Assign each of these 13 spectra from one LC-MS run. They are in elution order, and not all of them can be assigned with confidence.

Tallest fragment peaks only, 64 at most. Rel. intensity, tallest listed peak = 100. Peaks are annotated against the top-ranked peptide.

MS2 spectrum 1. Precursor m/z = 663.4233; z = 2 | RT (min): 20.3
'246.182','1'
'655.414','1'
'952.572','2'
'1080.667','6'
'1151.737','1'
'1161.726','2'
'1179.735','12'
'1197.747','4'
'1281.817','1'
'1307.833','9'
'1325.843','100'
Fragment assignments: 246.182 y2, 952.572 b8, 1080.667 b9, 1151.737 a10, 1161.726 b10-H2O, 1179.735 b10, 1325.843 prec
Proposed peptide: TNNLRPKKKVK, probability 0.85
Theoretical neutral mass: 1324.8303 Da | Residues whose order the peaks leave open: T1-K8

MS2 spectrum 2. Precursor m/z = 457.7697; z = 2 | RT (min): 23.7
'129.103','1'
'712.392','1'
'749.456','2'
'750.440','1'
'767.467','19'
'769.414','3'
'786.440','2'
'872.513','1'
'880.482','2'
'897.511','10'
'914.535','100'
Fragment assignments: 712.392 y6-NH3, 749.456 b7, 769.414 y7-NH3, 786.440 y7, 914.535 prec
Proposed peptide: KGGPPRRF, probability 0.90
Theoretical neutral mass: 913.5246 Da | Residues whose order the peaks leave open: G2-R7

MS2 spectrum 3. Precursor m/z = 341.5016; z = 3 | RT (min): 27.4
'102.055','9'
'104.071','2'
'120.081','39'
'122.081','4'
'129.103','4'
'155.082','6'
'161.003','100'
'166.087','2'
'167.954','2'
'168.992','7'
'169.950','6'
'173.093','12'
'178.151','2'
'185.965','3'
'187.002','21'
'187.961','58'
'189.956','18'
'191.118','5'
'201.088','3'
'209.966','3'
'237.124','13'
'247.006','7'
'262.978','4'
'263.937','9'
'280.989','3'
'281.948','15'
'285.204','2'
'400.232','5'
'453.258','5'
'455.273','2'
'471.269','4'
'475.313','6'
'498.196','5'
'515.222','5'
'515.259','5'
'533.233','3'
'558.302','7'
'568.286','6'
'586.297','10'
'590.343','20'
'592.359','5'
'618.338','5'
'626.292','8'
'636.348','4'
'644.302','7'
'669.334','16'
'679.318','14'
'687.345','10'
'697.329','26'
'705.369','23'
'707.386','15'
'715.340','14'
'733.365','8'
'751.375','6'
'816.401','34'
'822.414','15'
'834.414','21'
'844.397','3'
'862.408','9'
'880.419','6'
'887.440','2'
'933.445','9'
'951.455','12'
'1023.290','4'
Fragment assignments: 102.055 imm(E), 120.081 imm(F), 173.093 a2, 201.088 b2, 237.124 y2, 400.232 int. DRK, 471.269 int. DRKA, 515.259 int. DDRK, 592.359 y5, 687.345 a6, 697.329 b6-H2O, 707.386 y6, 715.340 b6, 822.414 y7, 933.445 b8, 951.455 y8
Proposed peptide: AEDDRKAFA, probability 0.99
Theoretical neutral mass: 1021.4829 Da | Residues whose order the peaks leave open: R5-K6

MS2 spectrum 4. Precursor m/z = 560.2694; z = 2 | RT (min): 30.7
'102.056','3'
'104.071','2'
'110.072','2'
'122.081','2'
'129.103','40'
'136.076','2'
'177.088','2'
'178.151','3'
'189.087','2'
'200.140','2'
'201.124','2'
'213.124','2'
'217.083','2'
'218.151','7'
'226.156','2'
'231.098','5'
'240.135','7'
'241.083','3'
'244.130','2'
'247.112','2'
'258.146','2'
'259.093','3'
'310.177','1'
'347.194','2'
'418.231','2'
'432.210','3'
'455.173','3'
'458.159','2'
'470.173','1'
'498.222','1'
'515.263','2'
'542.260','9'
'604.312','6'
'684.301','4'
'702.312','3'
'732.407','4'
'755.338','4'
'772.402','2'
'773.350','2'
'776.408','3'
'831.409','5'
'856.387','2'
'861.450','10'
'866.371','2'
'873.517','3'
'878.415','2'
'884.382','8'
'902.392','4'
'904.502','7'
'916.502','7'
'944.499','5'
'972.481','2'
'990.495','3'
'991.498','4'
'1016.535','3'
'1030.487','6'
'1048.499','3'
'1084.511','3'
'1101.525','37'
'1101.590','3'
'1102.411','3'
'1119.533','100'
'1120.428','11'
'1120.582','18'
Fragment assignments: 102.056 a1, 200.140 y2-H2O, 201.124 y2-NH3, 218.151 y2, 231.098 a2, 241.083 b2-H2O, 259.093 b2, 347.194 y3, 418.231 y4, 498.222 b4-H2O, 515.263 int. EKWA, 604.312 y5, 684.301 b5-H2O, 702.312 b5, 732.407 y6, 755.338 b6-H2O, 773.350 b6, 861.450 y7, 884.382 b7-H2O, 902.392 b7, 972.481 y8-H2O, 990.495 y8, 991.498 y8 13C, 1030.487 b8, 1119.533 prec
Proposed peptide: EEEKWAEKA, probability 0.99
Theoretical neutral mass: 1118.5244 Da | Residues whose order the peaks leave open: none

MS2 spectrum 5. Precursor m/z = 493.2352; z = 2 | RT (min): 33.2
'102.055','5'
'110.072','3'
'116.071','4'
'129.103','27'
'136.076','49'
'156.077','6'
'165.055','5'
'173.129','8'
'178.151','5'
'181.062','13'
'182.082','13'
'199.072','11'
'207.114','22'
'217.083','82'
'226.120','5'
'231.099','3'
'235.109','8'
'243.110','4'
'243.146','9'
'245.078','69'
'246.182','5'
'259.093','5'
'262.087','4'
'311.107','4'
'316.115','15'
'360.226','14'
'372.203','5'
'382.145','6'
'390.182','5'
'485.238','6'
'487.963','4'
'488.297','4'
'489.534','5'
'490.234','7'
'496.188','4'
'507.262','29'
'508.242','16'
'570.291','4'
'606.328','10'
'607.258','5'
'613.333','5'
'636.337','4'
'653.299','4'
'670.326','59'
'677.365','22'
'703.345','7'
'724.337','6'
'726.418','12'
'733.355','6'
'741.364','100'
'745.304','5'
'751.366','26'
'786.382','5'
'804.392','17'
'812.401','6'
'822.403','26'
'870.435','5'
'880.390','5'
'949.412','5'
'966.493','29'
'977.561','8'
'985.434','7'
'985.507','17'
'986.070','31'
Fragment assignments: 136.076 imm(Y), 182.082 y1, 207.114 a2, 226.120 int. PAG, 235.109 b2, 490.234 y5-H2O, 508.242 y5, 636.337 y6, 703.345 b7, 733.355 y7-H2O, 751.366 y7, 786.382 b8-H2O, 804.392 b8, 822.403 y8
Proposed peptide: YADKPAGTY, probability 0.99
Theoretical neutral mass: 984.4553 Da | Residues whose order the peaks leave open: P5-G7
Probable second peptide in the scan: DEAYM[Oxidation]NKV [z=2] - 245.078 b2, 246.182 y2, 316.115 b3, 360.226 y3, 507.262 y4, 670.326 y5, 741.364 y6

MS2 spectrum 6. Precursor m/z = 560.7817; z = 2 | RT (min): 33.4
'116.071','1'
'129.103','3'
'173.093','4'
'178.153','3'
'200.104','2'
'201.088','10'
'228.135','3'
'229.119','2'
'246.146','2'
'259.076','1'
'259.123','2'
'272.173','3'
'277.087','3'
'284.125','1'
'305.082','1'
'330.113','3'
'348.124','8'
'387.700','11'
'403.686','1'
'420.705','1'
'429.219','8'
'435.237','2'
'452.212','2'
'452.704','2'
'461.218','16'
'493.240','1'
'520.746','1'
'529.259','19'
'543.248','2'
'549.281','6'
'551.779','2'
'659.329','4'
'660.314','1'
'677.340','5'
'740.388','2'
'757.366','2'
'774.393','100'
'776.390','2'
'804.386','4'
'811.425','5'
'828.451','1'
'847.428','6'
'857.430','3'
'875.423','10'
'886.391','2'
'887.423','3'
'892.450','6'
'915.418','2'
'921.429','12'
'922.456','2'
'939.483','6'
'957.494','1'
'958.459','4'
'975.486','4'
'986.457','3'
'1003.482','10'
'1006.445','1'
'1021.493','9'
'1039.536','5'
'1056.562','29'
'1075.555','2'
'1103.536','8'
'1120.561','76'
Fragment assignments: 228.135 y2-H2O, 229.119 y2-NH3, 246.146 y2, 493.240 b8-H2O(2+), 543.248 y5-NH3, 551.779 prec-H2O(2+), 740.388 b6-CH4SO, 776.390 a6, 804.386 b6, 811.425 b7-CH4SO, 847.428 a7, 875.423 b7, 939.483 b8-CH4SO, 975.486 a8, 986.457 b8-NH3, 1003.482 b8, 1120.561 prec
Proposed peptide: REKM[Oxidation]GWAQV, probability 0.90
Theoretical neutral mass: 1119.5495 Da | Residues whose order the peaks leave open: R1-W6
Probable second peptide in the scan: AEM[Oxidation]PQNYRP [z=2] - 116.071 y1, 201.088 b2, 272.173 y2, 348.124 b3, 435.237 y3, 549.281 y4, 677.340 y5, 774.393 y6, 921.429 y7, 1006.445 b8

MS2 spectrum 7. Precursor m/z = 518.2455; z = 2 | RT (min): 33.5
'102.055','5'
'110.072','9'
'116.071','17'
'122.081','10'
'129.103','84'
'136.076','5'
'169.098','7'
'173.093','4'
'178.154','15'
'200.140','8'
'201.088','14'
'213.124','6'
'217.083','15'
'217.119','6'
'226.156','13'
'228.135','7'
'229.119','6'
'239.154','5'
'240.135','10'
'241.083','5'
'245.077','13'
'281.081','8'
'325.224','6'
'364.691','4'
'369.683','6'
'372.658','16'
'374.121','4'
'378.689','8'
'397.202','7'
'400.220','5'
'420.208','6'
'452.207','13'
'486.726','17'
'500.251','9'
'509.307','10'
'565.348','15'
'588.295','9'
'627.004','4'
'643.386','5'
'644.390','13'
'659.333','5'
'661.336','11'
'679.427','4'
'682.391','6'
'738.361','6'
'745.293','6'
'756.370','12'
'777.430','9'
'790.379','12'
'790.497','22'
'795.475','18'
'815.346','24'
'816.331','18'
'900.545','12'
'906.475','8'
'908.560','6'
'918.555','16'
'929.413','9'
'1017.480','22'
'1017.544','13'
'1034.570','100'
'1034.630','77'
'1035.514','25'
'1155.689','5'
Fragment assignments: no ion series assigned
Proposed peptide: none found

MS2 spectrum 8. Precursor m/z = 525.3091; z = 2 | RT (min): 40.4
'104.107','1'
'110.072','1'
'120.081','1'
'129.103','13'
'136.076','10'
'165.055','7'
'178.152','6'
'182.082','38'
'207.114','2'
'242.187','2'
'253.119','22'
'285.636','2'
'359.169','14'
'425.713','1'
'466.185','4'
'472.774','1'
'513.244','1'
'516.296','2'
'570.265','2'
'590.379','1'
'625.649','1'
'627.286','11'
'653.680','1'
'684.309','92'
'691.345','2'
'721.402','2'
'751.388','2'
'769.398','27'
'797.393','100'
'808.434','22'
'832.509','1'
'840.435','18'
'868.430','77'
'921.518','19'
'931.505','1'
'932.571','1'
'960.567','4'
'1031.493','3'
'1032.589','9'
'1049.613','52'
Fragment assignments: 120.081 imm(F), 242.187 b2, 721.402 y6, 808.434 y7, 832.509 b7, 921.518 y8, 932.571 a8, 960.567 b8, 1049.613 prec
Proposed peptide: KLSSRIFQA, probability 0.90
Theoretical neutral mass: 1048.6029 Da | Residues whose order the peaks leave open: S4-F7
Probable second peptide in the scan: RSDPGGGGLAY [z=2] - 182.082 y1, 253.119 y2, 359.169 b3, 513.244 b5, 570.265 b6, 627.286 b7, 684.309 b8, 691.345 y8, 797.393 b9, 868.430 b10

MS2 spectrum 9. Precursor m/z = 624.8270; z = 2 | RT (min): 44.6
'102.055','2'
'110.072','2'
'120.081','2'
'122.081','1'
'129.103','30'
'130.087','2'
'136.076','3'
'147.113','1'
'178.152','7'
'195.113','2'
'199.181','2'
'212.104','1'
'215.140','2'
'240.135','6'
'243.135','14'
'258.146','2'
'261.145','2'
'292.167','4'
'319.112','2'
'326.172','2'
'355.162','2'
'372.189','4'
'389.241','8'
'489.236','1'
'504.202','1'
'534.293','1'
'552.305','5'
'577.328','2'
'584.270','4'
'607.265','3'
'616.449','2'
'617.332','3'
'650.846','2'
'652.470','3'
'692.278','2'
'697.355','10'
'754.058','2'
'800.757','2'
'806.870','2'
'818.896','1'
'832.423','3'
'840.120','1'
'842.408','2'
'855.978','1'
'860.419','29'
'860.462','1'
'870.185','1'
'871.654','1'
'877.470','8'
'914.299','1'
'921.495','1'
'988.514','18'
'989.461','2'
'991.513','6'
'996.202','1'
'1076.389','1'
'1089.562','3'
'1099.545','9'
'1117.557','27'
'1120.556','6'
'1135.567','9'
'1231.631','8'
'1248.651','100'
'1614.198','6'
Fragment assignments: 102.055 imm(E), 136.076 imm(Y), 212.104 int. NP, 240.135 b2-H2O, 243.135 y2-H2O, 258.146 b2, 261.145 y2, 292.167 int. YK, 326.172 int. PDI, 355.162 b3-NH3, 372.189 b3, 389.241 y3, 489.236 int. PDIY, 534.293 y4-H2O, 552.305 y4, 584.270 b5, 617.332 int. PDIYK, 697.355 b6, 832.423 a7, 842.408 b7-H2O, 860.419 b7, 877.470 y7, 988.514 b8, 991.513 y8, 1089.562 a9, 1099.545 b9-H2O, 1117.557 b9, 1120.556 y9, 1248.651 prec
Proposed peptide: KENPDIYKEL, probability 0.99
Theoretical neutral mass: 1247.6398 Da | Residues whose order the peaks leave open: P4-D5

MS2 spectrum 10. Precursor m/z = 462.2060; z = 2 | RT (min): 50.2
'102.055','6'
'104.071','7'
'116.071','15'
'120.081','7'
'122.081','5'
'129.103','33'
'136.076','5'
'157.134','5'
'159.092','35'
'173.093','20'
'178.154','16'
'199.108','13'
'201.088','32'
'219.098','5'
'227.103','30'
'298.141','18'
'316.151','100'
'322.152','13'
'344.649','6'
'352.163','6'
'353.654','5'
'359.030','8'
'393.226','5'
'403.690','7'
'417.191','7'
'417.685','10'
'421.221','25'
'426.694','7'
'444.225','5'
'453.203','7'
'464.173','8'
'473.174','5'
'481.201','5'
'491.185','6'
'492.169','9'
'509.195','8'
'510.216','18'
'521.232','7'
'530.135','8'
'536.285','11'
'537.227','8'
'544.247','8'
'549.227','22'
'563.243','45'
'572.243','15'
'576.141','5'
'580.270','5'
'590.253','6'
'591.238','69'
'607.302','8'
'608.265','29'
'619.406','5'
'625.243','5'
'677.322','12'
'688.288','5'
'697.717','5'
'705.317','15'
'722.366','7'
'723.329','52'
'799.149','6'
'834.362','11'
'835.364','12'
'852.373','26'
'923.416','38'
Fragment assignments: no ion series assigned
Proposed peptide: unidentified

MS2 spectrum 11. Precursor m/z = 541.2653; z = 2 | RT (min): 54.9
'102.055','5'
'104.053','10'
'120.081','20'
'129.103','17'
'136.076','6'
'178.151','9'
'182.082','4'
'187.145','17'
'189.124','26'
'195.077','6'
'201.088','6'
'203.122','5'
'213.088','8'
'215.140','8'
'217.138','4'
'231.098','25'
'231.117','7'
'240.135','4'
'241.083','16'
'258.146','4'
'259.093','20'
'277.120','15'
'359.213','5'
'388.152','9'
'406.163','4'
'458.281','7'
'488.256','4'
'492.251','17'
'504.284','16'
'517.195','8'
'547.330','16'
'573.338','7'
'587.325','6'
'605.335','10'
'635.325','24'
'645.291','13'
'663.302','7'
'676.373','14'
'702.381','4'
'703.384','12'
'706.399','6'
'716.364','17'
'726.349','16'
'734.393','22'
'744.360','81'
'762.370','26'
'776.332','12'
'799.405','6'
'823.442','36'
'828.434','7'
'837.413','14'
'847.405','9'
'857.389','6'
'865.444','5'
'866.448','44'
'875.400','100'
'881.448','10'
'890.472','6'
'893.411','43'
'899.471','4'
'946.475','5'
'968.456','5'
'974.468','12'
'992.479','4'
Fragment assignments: 102.055 a1, 104.053 imm(M), 120.081 imm(F), 189.124 y2, 203.122 int. VM-CO, 231.098 a2, 231.117 int. VM, 240.135 int. EK-H2O, 241.083 b2-H2O, 258.146 int. EK, 259.093 b2, 277.120 int. EF, 359.213 int. KVM, 388.152 b3-H2O, 406.163 b3, 458.281 int. KVMV, 488.256 int. EKVM, 504.284 int. FEKV, 517.195 b4-H2O, 547.330 y5, 645.291 b5-H2O, 663.302 b5, 676.373 y6, 744.360 b6-H2O, 762.370 b6, 823.442 y7, 875.400 b7-H2O, 893.411 b7, 974.468 b8-H2O, 992.479 b8
Proposed peptide: EEFEKVMVA, probability 0.99
Theoretical neutral mass: 1080.5161 Da | Residues whose order the peaks leave open: none

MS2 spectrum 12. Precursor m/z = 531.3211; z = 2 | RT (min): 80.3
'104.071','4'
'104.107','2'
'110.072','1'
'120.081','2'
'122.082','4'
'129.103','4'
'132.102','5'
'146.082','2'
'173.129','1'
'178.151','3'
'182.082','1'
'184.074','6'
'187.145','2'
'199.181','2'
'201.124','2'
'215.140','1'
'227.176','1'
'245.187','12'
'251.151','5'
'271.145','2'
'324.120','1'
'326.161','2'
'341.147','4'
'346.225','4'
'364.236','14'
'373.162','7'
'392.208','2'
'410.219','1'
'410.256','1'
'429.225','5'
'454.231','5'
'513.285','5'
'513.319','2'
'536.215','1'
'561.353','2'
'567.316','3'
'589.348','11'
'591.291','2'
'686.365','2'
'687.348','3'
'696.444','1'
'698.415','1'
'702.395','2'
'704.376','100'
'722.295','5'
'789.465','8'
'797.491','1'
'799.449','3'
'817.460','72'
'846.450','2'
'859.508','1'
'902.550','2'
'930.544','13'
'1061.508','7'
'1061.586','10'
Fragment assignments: 110.072 imm(H), 132.102 y1, 227.176 y2-H2O, 245.187 y2, 251.151 b2, 341.147 int. PQD, 346.225 b3-H2O, 364.236 b3, 454.231 int. LPQD, 561.353 a5, 567.316 int. PQDLL, 589.348 b5, 686.365 b6-H2O, 687.348 b6-NH3, 698.415 y6, 704.376 b6, 789.465 a7, 799.449 b7-H2O, 817.460 b7, 902.550 a8, 930.544 b8
Proposed peptide: HLLPQDLLL, probability 0.99
Theoretical neutral mass: 1060.6281 Da | Residues whose order the peaks leave open: H1-L2, P4-Q5

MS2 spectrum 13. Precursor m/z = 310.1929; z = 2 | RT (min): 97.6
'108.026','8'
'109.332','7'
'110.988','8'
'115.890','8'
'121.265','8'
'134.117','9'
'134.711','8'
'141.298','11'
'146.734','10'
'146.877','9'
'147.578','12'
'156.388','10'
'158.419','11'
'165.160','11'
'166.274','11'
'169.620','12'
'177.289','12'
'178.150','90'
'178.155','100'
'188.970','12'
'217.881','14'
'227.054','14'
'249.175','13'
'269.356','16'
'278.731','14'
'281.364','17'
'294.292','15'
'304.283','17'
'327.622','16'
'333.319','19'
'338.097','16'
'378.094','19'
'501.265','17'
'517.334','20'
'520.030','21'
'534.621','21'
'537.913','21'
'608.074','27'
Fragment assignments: no ion series assigned
Proposed peptide: unknown

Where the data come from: Taxon: Homo sapiens. Immunopeptidomics of HLA class I peptides from HCT116 colon cancer cells treated with the PRMT5 inhibitor T1-44 or DMSO vehicle. The aim is to find retained-intron-derived peptides presented on MHC class I after PRMT5 inhibition. Digestion protocol: none (no protease). Mass spectrometer: Orbitrap Fusion Lumos.